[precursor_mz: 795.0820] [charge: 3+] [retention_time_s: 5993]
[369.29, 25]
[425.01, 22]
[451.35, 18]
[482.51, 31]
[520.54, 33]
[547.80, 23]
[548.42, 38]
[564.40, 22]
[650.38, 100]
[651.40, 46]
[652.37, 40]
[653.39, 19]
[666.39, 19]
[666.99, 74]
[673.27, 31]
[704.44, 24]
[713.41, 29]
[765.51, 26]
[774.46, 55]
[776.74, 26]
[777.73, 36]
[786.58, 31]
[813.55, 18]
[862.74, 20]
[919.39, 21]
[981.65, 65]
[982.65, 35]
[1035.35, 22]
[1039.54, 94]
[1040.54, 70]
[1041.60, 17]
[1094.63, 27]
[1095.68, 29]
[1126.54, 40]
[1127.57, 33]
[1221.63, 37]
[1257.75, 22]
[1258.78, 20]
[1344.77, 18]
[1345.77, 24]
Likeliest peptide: [TMTpro]-SLFLTDLYSPEYPGPSHR (prob. 90%)
Modifications: a TMTpro tag on the N-terminus
Chemical formula: C104[13C]7H164N24[15N]2O32
Monoisotopic mass: 2382.2181 Da
Share of listed intensity explained: 51%
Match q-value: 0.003
Cleavage: one end was not made by the enzyme
Explained peaks: 520.54 y_9(2+), 547.80 b_7(2+), 650.38 y_6, 651.40 y_6 13C, 673.27 b_9(2+), 765.51 b_4, 813.55 y_7, 981.65 b_6, 982.65 b_6 13C, 1039.54 y_9, 1040.54 y_9 13C, 1094.63 b_7, 1126.54 y_10, 1127.57 y_10 13C, 1257.75 b_8, 1258.78 b_8 13C, 1344.77 b_9

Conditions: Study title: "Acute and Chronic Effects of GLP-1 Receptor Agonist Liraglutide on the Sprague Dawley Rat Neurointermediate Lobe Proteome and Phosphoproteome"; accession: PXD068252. Sample source (organism): Rattus norvegicus. Sample details: material: neurointermediate lobe of pituitary; strain: Sprague Dawley; fraction: 12. Cleaved with trypsin. The instrument in this experiment was Orbitrap Fusion Lumos; ions were fragmented by CID. Fragment masses are of low resolution, good to about 0.5 m/z.